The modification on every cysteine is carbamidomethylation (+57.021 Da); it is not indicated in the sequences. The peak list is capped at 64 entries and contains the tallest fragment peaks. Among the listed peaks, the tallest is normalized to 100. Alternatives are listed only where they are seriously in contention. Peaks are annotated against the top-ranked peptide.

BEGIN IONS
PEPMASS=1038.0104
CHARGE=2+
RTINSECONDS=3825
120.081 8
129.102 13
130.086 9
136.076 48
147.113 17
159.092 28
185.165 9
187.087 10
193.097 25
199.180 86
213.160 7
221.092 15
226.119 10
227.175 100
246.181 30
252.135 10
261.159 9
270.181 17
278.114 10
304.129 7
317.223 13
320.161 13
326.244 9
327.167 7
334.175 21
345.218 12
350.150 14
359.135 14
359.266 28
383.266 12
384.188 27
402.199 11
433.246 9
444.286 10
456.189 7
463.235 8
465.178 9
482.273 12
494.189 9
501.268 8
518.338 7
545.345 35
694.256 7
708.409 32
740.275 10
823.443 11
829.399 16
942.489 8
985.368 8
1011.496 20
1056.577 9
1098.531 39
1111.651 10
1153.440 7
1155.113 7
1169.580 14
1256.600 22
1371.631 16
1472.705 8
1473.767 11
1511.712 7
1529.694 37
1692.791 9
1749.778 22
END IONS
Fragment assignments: 147.113: y1 | 246.181: y2 | 359.266: y3 | 545.345: y4 | 708.409: y5 | 823.443: y6 | 1011.496: y8 | 1098.531: y9 | 1256.600: y11 | 1371.631: y12 | 1529.694: y14 | 1749.778: y16 | 227.175: b2 | 326.244: b3 | 383.266: b4 | 129.102: y1-H2O | 130.086: y1-NH3 | 199.180: a2 | 185.165: internal LV-CO | 193.097: internal GY-CO | 213.160: internal LV | 221.092: internal GY | 270.181: internal LVG | 278.114: internal GYG | 320.161: internal VGY | 350.150: internal YW | 433.246: internal LVGY | 463.235: internal YWI | 465.178: internal DYW | 136.076: imm(Y) | 159.092: imm(W)
Call: LLVGYGTDSASGMDYWIVK (99%)
Elemental formula: C95H143N21O29S
Calculated monoisotopic mass: 2074.0081 Da
Explained intensity: 69%
Bonds covered: 14 of 18
Species: Homo sapiens

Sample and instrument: Sampled organism(s): Homo sapiens. Recorded for this sample: clinical group: histologically normal; time: adult; material: monocytes; extract: basic reversed-phase peptide fractionation; method: basic reversed-phase fractionation, LTQ Orbitrap Elite; fraction: 05. How were the ions fragmented? By HCD.